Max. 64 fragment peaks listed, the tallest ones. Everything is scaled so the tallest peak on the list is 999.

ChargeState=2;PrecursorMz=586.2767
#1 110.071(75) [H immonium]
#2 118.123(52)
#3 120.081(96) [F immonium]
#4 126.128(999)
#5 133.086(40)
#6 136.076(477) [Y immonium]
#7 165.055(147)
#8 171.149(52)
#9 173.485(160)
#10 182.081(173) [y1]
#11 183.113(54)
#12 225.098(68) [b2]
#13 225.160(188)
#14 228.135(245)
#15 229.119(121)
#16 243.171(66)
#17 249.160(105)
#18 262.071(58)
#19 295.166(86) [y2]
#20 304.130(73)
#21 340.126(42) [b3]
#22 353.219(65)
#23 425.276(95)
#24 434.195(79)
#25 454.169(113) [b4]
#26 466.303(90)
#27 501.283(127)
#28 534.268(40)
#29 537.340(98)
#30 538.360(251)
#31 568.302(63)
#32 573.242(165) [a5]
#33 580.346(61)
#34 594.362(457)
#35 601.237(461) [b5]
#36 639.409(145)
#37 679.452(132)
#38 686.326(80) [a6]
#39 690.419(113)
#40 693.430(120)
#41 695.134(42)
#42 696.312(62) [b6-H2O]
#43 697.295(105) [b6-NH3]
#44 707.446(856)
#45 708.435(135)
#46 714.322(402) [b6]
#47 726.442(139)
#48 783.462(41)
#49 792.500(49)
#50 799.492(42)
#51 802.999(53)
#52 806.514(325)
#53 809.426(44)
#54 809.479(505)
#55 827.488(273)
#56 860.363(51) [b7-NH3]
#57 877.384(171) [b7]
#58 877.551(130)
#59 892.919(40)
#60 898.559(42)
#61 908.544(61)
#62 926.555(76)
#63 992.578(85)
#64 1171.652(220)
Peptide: SHDNFIYLY (firm, 99%)
Chemical formula: C56H74N12O16 | Calculated mass: 1170.5346 Da | Precursor error: +3.6 ppm | Explained intensity: 26% | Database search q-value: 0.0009 | Precursor neutral mass: 1170.539 Da | Residues the ladder does not order: S1-H2

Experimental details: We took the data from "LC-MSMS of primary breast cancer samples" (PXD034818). Material from Homo sapiens was analysed. MHC I-associated peptides were eluted from fresh frozen tumours, labelled with TMTzero and desalted on C18. They were analysed by nanoLC (C18, 90 min gradient) on an Orbitrap Fusion with HCD MS/MS. Sample conditions: material: primary breast tumour tissue; clinical group: breast cancer; treatment: none (no chemotherapy before resection); extract: MHC class I-associated peptides. Which protease was used? None; the peptides were measured undigested. MS instrument: Orbitrap Fusion.